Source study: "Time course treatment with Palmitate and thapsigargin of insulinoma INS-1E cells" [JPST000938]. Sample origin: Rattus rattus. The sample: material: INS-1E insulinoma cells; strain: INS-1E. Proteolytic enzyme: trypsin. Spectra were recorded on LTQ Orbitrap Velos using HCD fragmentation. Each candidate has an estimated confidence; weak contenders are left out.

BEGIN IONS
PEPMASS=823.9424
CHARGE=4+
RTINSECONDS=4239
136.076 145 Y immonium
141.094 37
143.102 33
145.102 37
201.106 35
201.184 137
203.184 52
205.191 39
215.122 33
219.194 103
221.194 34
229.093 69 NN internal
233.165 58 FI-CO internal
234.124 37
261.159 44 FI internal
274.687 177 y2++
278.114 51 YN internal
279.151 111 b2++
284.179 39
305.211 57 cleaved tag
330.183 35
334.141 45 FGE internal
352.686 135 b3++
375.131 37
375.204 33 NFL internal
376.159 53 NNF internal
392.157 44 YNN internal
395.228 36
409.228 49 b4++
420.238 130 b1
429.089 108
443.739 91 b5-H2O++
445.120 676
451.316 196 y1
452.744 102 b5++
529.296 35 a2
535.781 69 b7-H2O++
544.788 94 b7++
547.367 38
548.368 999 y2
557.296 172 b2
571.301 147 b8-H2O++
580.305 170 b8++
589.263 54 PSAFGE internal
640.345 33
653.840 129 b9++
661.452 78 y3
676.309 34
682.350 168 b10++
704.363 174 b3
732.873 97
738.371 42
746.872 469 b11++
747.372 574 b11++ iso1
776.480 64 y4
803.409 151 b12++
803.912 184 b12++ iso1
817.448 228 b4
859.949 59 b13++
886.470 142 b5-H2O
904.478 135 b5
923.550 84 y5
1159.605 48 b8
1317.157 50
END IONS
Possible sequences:
1) (+304.21)-DHFISPSAFGEILYNNFLFDIPK(+304.21), 99%
Chemical formula: C143[13C]14H230N34[15N]2O41
Precursor mass error: -0.7 ppm
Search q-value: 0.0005
Protein: Activating signal cointegrator 1 complex subunit 2 (Ascc2, A0A8I6ANY1)